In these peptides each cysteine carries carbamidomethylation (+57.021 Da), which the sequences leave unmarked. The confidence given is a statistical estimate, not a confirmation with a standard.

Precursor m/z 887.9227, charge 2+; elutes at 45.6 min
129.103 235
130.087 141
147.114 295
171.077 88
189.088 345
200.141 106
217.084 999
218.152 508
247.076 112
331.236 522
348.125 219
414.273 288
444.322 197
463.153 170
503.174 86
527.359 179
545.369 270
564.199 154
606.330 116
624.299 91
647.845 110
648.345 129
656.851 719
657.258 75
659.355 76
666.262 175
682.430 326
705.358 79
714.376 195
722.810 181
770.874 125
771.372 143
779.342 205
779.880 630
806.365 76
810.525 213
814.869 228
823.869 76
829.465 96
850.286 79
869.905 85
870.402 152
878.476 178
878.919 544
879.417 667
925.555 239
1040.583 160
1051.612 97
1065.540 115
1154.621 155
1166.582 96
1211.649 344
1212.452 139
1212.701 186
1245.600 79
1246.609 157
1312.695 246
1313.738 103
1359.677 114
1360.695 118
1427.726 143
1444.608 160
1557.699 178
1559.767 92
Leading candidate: SEMDTGNDDKHTLLAK [confident]
Mods: none; Mass error: +5.9 ppm; Intensity explained: 79%; Species: Homo sapiens; Precursor neutral mass: 1773.831 Da; Residues whose order the peaks leave open: S1-E2
Annotated peaks: y1 (147.114), y2 (218.152), y3 (331.236), y4 (444.322), y5 (545.369), y6 (682.430), y7 (810.525), y8 (925.555), y9 (1040.583), y10 (1154.621), y11 (1211.649), y11^2 (606.330), y12 (1312.695), y12^2 (656.851), y13 (1427.726), y14^2 (779.880), b2 (217.084), b3 (348.125), b4 (463.153), b5 (564.199), b8 (850.286), b12^2 (666.262), b13 (1444.608), b13^2 (722.810), b14 (1557.699), b15^2 (814.869), y1-18 (129.103), y1-17 (130.087), y2-18 (200.141), y5-18 (527.359), y12-18^2 (647.845), y12-17^2 (648.345), y13-18^2 (705.358), y14-18^2 (770.874), y14-17^2 (771.372), b12-18^2 (657.258), b15-17^2 (806.365), a2 (189.088), p-18^2 (878.919), p-17^2 (879.417), int. MD (247.076)

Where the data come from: The sample analysed here came from Homo sapiens. Fragmentation method: HCD.